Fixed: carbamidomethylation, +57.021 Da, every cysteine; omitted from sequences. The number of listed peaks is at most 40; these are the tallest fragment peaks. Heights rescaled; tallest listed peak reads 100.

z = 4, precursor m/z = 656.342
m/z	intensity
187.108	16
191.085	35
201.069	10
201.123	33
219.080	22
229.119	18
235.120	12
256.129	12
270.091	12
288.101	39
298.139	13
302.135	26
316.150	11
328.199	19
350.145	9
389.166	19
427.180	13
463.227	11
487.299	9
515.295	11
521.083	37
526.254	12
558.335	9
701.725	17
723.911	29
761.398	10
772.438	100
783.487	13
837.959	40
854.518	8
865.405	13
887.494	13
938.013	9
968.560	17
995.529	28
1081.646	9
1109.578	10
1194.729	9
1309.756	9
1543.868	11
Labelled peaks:
ion	m/z
SV internal	187.11
a2	191.09
b2-H2O	201.07
TV internal	201.12
b2	219.08
DI internal	229.12
PH internal	235.12
b3-H2O	288.10
DTV-H2O internal	298.14
SVD internal	302.14
DTV internal	316.15
y7(2+)	328.20
PHD internal	350.15
SSVD internal	389.17
PHDL internal	463.23
y5	487.30
y15(3+)	515.30
y6	558.34
y20(3+)	701.73
y14(2+)	723.91
y15(2+)	772.44
y8	783.49
y16(2+)	837.96
y9	854.52
y17(2+)	887.49
y18(2+)	938.01
y10	968.56
y19(2+)	995.53
y11	1081.65
y21(2+)	1109.58
y12	1194.73
y13	1309.76
y15	1543.87
Ranked matches:
* MSSVDIDTVMPHDLINAKPAAAAVR [99%]
Modified residues: none
Monoisotopic mass: 2621.3305 Da
Backbone bonds with an ion: 18 of 24
From protein: DNA-directed RNA polymerase subunit beta (rpoB, B8GZW7)
Residues: 487-511
Protein's organism: Caulobacter vibrioides
Precursor neutral mass: 2621.339 Da
Residues the ladder does not order: M1-S2, S3-V4, A21-R25

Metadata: The sample was prepared from Caulobacter vibrioides. Sample details: strain: NA1000 derivative; material: cells; extract: anti-FLAG co-immunoprecipitation after formaldehyde crosslinking. The proteins underwent trypsin digestion. The mass spectrometer used was Q Exactive Plus, with HCD as the fragmentation method.